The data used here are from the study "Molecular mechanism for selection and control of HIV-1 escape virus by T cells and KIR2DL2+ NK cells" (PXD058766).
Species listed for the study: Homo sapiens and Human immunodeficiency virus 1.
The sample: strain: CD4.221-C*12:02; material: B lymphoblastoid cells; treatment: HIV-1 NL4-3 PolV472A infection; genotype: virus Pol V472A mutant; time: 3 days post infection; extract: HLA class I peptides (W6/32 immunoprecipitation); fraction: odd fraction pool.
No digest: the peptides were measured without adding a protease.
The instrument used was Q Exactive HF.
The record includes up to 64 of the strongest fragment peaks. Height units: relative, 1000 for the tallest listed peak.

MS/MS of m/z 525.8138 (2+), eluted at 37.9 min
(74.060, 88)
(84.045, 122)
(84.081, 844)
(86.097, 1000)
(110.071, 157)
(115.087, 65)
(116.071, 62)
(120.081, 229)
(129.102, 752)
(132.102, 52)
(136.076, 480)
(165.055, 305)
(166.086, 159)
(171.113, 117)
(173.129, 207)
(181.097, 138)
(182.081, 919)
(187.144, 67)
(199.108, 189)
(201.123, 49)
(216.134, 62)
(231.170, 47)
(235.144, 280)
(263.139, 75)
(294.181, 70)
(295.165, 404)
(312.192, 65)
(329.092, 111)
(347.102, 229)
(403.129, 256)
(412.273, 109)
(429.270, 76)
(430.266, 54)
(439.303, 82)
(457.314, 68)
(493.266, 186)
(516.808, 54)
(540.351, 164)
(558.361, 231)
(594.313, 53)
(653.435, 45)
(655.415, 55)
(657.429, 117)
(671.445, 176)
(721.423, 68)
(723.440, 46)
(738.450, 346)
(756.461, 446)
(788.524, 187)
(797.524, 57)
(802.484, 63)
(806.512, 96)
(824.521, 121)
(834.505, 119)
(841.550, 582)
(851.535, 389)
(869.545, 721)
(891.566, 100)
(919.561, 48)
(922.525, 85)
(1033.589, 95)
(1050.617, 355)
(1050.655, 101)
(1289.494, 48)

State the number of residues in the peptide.
Length: 9 residues.

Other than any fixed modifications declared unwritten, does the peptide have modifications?
The answer is no.

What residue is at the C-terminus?
The residue is tyrosine (Y).

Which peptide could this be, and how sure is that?
KSKLTPTLY - almost certain

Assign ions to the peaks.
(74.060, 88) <imm. T>
(84.045, 122) <unknown>
(84.081, 844) <imm. K-NH3>
(86.097, 1000) <imm. L/I>
(110.071, 157) <unknown>
(115.087, 65) <unknown>
(116.071, 62) <unknown>
(120.081, 229) <unknown>
(129.102, 752) <unknown>
(132.102, 52) <unknown>
(136.076, 480) <imm. Y>
(165.055, 305) <unknown>
(166.086, 159) <unknown>
(171.113, 117) <unknown>
(173.129, 207) <unknown>
(181.097, 138) <unknown>
(182.081, 919) <y1>
(187.144, 67) <unknown>
(199.108, 189) <b2-NH3>
(201.123, 49) <unknown>
(216.134, 62) <b2>
(231.170, 47) <unknown>
(235.144, 280) <unknown>
(263.139, 75) <unknown>
(294.181, 70) <internal LTP-H2O>
(295.165, 404) <y2>
(312.192, 65) <internal LTP>
(329.092, 111) <unknown>
(347.102, 229) <unknown>
(403.129, 256) <unknown>
(412.273, 109) <unknown>
(429.270, 76) <unknown>
(430.266, 54) <internal SKLT>
(439.303, 82) <b4-H2O>
(457.314, 68) <b4>
(493.266, 186) <y4>
(516.808, 54) <parent-H2O++>
(540.351, 164) <b5-H2O>
(558.361, 231) <b5>
(594.313, 53) <y5>
(653.435, 45) <unknown>
(655.415, 55) <b6>
(657.429, 117) <unknown>
(671.445, 176) <unknown>
(721.423, 68) <unknown>
(723.440, 46) <unknown>
(738.450, 346) <b7-H2O>
(756.461, 446) <b7>
(788.524, 187) <unknown>
(797.524, 57) <unknown>
(802.484, 63) <unknown>
(806.512, 96) <unknown>
(824.521, 121) <unknown>
(834.505, 119) <unknown>
(841.550, 582) <a8>
(851.535, 389) <b8-H2O>
(869.545, 721) <b8>
(891.566, 100) <unknown>
(919.561, 48) <unknown>
(922.525, 85) <y8>
(1033.589, 95) <unknown>
(1050.617, 355) <parent>
(1050.655, 101) <unknown>
(1289.494, 48) <unknown>